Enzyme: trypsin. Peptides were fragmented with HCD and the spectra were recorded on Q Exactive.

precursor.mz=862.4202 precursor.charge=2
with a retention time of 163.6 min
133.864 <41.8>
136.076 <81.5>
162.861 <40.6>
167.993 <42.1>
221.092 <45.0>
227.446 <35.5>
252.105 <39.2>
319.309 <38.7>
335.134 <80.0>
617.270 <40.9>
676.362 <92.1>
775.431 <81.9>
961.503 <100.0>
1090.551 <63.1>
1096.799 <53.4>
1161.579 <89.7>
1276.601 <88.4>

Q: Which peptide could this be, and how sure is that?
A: YGNLDAEWVSDIVSR
ID confidence: near certain

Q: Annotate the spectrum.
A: 676.36 [y6], 775.43 [y7], 961.50 [y8], 1090.55 [y9], 1161.58 [y10], 1276.60 [y11], 221.09 [b2], 335.13 [b3], 136.08 [imm. Y]

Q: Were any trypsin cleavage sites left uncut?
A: No missed cleavages.

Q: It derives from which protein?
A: Uncharacterized protein (LOC112284835, A0A2K1KBF4), residues 190 to 204.

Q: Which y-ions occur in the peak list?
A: y6, y7, y8, y9, y10 and y11.

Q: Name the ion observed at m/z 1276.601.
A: The annotation at m/z 1276.601 is y11, which stands for the last 11 residues (DAEWVSDIVSR), charge 1+.